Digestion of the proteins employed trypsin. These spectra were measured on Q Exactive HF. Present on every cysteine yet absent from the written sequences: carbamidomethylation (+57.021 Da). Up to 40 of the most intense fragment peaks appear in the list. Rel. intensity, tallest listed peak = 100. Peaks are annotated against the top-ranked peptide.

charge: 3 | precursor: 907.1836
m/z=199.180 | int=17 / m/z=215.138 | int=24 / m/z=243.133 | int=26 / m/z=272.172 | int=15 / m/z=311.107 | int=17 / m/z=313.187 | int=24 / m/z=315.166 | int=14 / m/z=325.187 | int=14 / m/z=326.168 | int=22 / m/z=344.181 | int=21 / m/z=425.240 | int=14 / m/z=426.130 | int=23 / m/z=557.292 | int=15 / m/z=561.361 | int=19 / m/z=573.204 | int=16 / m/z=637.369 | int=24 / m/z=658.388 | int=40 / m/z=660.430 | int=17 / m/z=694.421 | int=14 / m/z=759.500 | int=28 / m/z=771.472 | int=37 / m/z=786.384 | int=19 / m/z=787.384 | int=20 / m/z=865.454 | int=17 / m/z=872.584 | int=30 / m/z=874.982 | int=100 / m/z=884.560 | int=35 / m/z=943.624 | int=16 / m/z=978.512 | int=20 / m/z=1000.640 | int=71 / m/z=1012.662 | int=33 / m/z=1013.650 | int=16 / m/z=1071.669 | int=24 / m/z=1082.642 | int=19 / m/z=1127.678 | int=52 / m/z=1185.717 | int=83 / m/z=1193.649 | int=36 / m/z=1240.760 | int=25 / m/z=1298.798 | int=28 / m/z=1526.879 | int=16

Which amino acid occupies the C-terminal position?
The residue is lysine (K).

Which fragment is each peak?
561.36 is y_5; 660.43 is y_6; 759.50 is y_7; 872.58 is y_8; 943.62 is y_9; 1000.64 is y_10; 1071.67 is y_11; 1185.72 is y_12; 1298.80 is y_13; 1526.88 is y_15; 243.13 is b_2; 344.18 is b_3; 557.29 is b_5; 1193.65 is b_11; 326.17 is b_3-H2O; 425.24 is b_4-H2O; 215.14 is a_2; 313.19 is int PSK; 315.17 is int TVN; 325.19 is int PLN; 637.37 is int PSKPLN

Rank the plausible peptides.
LETVNPSKPLNPMINAGALVVTSLIK
Estimated probability: 0.99
Next best: none

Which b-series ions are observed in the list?
b2, b3, b5 and b11.

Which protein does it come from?
Glutaminase (glsA, A0ABM5LVY8), residues 103 to 128.

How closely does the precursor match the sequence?
Theory gives m/z 907.1857; the error is then -2.4 ppm.